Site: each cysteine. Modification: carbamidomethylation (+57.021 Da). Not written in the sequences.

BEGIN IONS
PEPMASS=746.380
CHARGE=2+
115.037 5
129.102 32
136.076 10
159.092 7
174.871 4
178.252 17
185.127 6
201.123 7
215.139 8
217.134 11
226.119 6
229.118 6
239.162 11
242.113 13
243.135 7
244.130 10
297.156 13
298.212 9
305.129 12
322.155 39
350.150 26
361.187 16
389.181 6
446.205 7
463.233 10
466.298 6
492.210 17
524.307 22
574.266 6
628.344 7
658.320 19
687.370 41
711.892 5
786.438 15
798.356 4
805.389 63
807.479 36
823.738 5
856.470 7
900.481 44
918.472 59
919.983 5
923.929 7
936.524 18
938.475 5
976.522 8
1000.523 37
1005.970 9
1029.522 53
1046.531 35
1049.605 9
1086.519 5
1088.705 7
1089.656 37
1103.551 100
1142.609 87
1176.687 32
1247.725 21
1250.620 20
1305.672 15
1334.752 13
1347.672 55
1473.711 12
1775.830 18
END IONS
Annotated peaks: 185.127 is y1, 298.212 is y2, 524.307 is y4, 687.370 is y5, 786.438 is y6, 900.481 is y7, 1029.522 is y8, 1142.609 is y9, 1305.672 is y10, 350.150 is b2, 463.233 is b3, 805.389 is b6, 574.266 is b4-H2O, 322.155 is a2, 136.076 is Imm-Y, 159.092 is Imm-W
Peptide call: WYLENVYPELR(+10) (prob. 99%)
Mods: a heavy SILAC label on R11
Share of listed intensity explained: 36%
Bond coverage: 9 of 10
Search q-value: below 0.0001
Precursor neutral mass: 1490.745 Da
Stretches of unproven order: P8-E9

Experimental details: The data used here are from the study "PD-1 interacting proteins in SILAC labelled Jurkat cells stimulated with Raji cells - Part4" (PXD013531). The sample material stems from Homo sapiens. Conditions of this sample: strain: Jurkat T cells with heavy-labelled Raji B cells; material: PD-1-OST affinity-purified complexes from cell lysate; extract: Strep-Tactin affinity purification. The peptides result from digestion with trypsin. Spectrometer: Orbitrap Fusion Lumos. The peak lists were processed by MaxQuant, which moves fragments of known charge to their 1+ m/z.